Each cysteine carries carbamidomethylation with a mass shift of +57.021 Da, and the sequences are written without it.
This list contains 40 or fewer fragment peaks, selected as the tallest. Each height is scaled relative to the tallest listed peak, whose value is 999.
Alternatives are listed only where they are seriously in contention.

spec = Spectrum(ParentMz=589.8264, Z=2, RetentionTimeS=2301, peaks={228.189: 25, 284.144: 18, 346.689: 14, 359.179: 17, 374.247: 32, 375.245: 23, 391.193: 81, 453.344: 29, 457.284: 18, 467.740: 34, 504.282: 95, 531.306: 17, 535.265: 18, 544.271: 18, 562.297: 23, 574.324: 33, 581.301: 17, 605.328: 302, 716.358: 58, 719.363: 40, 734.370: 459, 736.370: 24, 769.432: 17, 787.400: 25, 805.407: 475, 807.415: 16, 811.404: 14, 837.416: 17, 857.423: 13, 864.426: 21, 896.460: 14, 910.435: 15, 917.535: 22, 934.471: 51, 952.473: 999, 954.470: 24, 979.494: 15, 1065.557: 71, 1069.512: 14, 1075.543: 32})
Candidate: LIFAETLSER
Estimated confidence: 99%
Mods: none; Elemental formula: C53H87N13O17; Error: +3.4 ppm; Cleavages seen: 7 of 9; Protein match: DEAD/DEAH box helicase (SAMN05444388_102627, A0A1M5JNT8); Species: Flavobacterium johnsoniae; Order taken from the database: S8-R10
Ions assigned:
359.179 → y6-NH3++
374.247 → b3+
391.193 → y3+
467.740 → y8-H2O++
504.282 → y4+
574.324 → b5+
605.328 → y5+
716.358 → y6-H2O+
734.370 → y6+
787.400 → y7-H2O+
805.407 → y7+
934.471 → y8-H2O+
952.473 → y8+
1065.557 → y9+

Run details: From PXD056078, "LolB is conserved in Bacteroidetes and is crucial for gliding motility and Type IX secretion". The sample under study is from Flavobacterium johnsoniae. Enzyme used for proteolysis: trypsin. Spectra were acquired on timsTOF Pro.